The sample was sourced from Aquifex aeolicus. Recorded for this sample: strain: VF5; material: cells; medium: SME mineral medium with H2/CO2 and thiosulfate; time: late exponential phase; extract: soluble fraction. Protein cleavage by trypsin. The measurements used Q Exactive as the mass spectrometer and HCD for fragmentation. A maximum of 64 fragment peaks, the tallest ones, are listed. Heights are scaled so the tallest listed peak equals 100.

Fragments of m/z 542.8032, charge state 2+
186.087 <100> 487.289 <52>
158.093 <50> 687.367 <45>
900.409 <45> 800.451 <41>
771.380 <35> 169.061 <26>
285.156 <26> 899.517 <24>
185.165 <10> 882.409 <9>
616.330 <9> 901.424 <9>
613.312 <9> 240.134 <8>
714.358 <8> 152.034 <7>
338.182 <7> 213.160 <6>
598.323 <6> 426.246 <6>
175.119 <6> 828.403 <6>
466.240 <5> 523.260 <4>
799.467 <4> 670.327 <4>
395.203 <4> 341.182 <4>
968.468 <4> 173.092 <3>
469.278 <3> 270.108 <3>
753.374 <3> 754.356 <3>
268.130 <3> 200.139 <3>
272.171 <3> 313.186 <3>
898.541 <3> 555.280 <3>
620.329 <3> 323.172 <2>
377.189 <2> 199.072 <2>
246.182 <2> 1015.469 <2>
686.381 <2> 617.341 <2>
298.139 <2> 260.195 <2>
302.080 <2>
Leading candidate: GQVLAQ[Deamidated]PGSVK
ID confidence: 99%
Other candidates: none found
PTMs: deamidation on Q6; Calculated monoisotopic mass: 1083.5924 Da; Mass error: -0.5 ppm; Share of listed intensity explained: 65%; Residues the ladder does not order: G1-Q2, P7-S9, V10-K11
Explained peaks: 158.093 = a2, 169.061 = b2-17, 185.165 = internal VL-28, 186.087 = b2, 213.160 = internal VL, 246.182 = y2, 268.130 = b3-17, 285.156 = b3, 298.139 = internal AQ[Deamidated]P, 341.182 = internal PGSV, 469.278 = b5, 487.289 = y5, 598.323 = b6, 616.330 = y6, 687.367 = y7, 800.451 = y8, 899.517 = y9